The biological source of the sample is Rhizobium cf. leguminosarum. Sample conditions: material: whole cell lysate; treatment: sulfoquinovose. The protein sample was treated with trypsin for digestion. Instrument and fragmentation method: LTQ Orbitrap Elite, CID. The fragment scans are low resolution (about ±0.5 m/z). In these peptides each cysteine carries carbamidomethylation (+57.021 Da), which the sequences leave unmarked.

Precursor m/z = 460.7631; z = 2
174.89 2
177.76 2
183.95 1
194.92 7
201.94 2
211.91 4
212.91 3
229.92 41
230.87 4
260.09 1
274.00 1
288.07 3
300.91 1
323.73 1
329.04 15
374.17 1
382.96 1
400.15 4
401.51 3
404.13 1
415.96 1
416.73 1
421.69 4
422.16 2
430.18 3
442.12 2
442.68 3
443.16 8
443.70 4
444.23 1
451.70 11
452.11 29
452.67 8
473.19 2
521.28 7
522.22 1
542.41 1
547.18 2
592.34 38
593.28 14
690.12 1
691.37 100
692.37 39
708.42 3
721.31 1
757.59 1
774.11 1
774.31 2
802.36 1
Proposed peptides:
- TQVAFNLK (confidence 0.99)
Elemental formula: C42H69N11O12; Mass error: -1.2 ppm; Intensity explained: 70%; Observed mass: 919.512 Da; Order not fixed by the main ion series: T1-Q2, F5-K8
Fragment matches: b2-18 211.91; b2 229.92; b3 329.04; b4 400.15; precursor-18(2+) 451.70; y4 521.28; y4 isotope 522.22; y5 592.34; y5 isotope 593.28; y6 691.37; y6 isotope 692.37